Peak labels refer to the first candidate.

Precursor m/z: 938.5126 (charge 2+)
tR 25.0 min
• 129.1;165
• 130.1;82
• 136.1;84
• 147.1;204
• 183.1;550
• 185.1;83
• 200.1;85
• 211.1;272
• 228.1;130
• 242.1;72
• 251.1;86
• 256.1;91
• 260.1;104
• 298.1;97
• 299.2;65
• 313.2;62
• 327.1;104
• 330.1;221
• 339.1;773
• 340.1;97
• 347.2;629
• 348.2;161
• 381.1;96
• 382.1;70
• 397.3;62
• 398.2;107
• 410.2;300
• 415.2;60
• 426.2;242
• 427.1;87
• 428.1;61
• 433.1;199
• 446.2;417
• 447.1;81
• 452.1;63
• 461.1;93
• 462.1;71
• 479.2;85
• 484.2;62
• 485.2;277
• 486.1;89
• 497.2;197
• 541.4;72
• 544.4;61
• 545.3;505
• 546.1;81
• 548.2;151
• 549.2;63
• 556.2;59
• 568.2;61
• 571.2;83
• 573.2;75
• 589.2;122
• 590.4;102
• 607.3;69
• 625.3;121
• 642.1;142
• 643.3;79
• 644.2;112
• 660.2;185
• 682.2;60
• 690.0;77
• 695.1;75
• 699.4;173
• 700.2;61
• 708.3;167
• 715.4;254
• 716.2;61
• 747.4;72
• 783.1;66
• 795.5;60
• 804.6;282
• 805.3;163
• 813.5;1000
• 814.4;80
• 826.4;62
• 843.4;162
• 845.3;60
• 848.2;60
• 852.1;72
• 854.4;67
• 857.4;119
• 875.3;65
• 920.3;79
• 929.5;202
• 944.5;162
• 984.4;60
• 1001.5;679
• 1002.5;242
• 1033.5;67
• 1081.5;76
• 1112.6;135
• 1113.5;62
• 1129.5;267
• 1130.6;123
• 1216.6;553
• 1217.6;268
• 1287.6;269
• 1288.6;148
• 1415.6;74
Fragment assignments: y1 +K (147.1) | y2 +L (260.1) | y3 +S (347.2) | y4 +V (446.2) | y5 +V (545.3) | y7 +GI (715.4) | y8 +Q (843.4) | y9 +T (944.5) | y10 +G (1001.5) | y11 +Q (1129.5) | y12 +S (1216.6) | y13 +A (1287.6) | y13^2 (644.2) | y14 +Q (1415.6) | y14^2 (708.3) | y16^2 +PI (813.5) | b2 +YS (251.1) | b4 +PI (461.1) | b5 +Q (589.2) | b6 +A (660.2) | b7 +S (747.4) | b8 +Q (875.3) | b10 +GT (1033.5) | y1-H2O (129.1) | y2-H2O (242.1) | y8-NH3 (826.4) | y10-NH3 (984.4) | b5-H2O (571.2) | b6-H2O (642.1) | b8-H2O (857.4) | a4 (433.1) | b3-H2O or y3-NH3 (330.1) | precursor-H2O^2 (929.5) | y4+i (447.1) | y5+i (546.1) | y7+i (716.2) | y10+i (1002.5) | y11+i (1130.6) | y12+i (1217.6) | y13+i (1288.6)
Top hit: YSPIQASQGTQGIVVSLK
Probability correct: 0.99
Monoisotopic mass: 1875.0102 Da | Precursor error: +0.3 ppm | Matched intensity: 54% | Bond coverage: 14 of 17 | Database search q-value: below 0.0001 | From protein: Sponge, isoform E (spg, Q9VAS8) | Protein's organism: Drosophila melanogaster | Observed mass: 1875.011 Da | Residues whose order the peaks leave open: Y1-S2, P3-I4, G12-I13

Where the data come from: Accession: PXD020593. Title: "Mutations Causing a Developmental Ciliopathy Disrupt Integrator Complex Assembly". The study covers Drosophila melanogaster and Homo sapiens. Experimental condition: strain: S2. Peptides were produced with trypsin as the protease. The peptides were measured on Orbitrap Fusion. MS2 resolution: low (0.5 m/z tolerance).